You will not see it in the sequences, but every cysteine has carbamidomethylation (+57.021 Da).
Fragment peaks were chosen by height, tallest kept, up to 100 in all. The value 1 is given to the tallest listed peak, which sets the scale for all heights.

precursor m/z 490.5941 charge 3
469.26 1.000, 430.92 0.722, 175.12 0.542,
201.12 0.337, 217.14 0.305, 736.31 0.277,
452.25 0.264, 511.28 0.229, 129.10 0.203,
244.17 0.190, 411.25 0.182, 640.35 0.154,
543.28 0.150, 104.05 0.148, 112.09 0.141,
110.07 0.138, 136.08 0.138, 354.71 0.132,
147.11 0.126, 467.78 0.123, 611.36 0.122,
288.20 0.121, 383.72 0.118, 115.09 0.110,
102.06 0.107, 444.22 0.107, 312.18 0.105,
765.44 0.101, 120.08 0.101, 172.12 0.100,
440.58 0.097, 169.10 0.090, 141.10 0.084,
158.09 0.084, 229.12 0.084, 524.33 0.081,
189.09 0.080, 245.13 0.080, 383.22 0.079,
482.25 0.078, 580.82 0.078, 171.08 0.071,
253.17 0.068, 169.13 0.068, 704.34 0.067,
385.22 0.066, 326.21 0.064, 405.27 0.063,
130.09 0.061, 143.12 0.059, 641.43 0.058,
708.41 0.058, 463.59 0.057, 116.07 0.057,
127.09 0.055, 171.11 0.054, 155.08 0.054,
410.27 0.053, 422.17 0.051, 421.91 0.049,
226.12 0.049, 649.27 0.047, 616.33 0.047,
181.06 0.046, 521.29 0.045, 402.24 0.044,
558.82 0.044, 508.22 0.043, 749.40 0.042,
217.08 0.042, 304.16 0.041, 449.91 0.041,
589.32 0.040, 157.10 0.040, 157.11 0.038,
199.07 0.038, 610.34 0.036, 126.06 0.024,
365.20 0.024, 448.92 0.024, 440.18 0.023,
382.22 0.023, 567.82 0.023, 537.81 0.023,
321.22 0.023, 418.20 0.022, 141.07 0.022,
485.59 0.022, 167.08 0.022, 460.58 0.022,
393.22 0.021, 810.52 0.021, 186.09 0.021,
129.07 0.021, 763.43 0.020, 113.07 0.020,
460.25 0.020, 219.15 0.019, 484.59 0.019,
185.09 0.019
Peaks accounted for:
102.06: E immonium
104.05: M immonium
112.09: R-NH3 immonium
157.11: y1-H2O
158.09: y1-NH3
175.12: y1
201.12: a2
229.12: b2
304.16: y2
383.72: b6^2
385.22: b3
444.22: y4-CH4SO
452.25: y11^3
469.26: p-CH4SO^3
484.59: p-H2O^3
508.22: y4
511.28: y9-CH4SO^2
543.28: y9^2
610.34: b5
640.35: y6-CH4SO
704.34: y6
749.40: b6-NH3
Best candidate: DLRPQRPVGM(+15.99)ER
Confidence: 0.99
Close rivals: n/a
Mods: oxidation on M10
Elemental formula: C60H104N22O19S
Mass error: +2.4 ppm
Cleavages seen: 8 of 11
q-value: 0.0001
Residues whose order the peaks leave open: P4-Q5, P7-V8, G9-M10

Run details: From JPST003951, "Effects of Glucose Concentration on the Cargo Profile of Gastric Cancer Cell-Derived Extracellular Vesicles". Sample from Mus musculus. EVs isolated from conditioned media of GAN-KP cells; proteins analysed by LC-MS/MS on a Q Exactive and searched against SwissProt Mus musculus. Recorded for this sample: strain: GAN-KP gastric cancer cells; material: extracellular vesicles from conditioned medium. Peptides were produced with trypsin as the protease. Mass spectrometer used: Q Exactive.